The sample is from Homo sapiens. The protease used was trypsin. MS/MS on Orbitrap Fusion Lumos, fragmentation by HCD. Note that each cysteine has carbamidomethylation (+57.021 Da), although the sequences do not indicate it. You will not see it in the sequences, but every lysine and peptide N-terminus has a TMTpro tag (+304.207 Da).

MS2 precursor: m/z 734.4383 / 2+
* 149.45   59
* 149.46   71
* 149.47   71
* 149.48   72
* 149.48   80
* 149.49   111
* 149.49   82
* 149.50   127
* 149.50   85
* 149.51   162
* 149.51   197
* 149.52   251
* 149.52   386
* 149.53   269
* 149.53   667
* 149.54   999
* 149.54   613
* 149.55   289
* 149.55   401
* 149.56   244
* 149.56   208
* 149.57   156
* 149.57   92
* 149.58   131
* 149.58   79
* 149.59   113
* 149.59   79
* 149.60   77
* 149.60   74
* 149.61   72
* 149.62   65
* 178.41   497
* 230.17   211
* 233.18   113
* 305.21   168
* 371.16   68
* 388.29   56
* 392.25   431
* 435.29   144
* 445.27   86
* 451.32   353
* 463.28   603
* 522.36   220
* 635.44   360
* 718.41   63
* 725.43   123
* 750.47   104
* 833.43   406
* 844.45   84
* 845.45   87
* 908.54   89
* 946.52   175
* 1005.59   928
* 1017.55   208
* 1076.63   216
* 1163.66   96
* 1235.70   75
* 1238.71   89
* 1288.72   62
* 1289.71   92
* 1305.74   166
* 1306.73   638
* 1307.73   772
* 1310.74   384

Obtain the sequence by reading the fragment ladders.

The precursor ion (m/z 734.4383, charge 2+) has a neutral mass of 1466.862 Da.

Stepping through the y ions from the C-terminus, beginning from water plus a proton (19.018):
y1 451.32: +432.30 = K(+304.21)
y2 522.36: +71.04 = A
y3 635.44: +113.08 = L/I
y4 750.47: +115.03 = D
y6 908.54: +158.07 = possibly A + S, or G + T
y7 1005.59: +97.05 = P
y8 1076.63: +71.04 = A
From the last y ion up to MH+: 391.24 = S with the terminal +304.21

b series, read from the N-terminus, starting from a proton (1.007):
b1 392.25: +391.24 = S with the terminal +304.21
b2 463.28: +71.03 = A
b? 718.41: +255.13 = a gap, not read here
b? 833.43: +115.02 = D
b? 946.52: +113.09 = L/I
b? 1017.55: +71.03 = A
Between the last b ion and the whole peptide (MH+ - H2O): 432.31 = K(+304.21)

These singly charged ions give only part of the sequence: SAP<gap 158.07>DLAK. Mass does not tell L from I, so L stands for either.

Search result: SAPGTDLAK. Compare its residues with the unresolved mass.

158.07 Da is GT, whose residues add up to 158.069.
The peptide's calculated mass is 1466.859 Da.

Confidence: confident
Matched peaks:
451.32 y1 +K
522.36 y2 +A
635.44 y3 +L
750.47 y4 +D
908.54 y6 +GT
1005.59 y7 +P
1076.63 y8 +A
392.25 b1 +S
463.28 b2 +A
718.41 b5 +PGT
833.43 b6 +D
946.52 b7 +L
1017.55 b8 +A
445.27 b2-H2O
435.29 a2
725.43 prec-H2O(2+)
371.16 int. PGTD
305.21 whole tag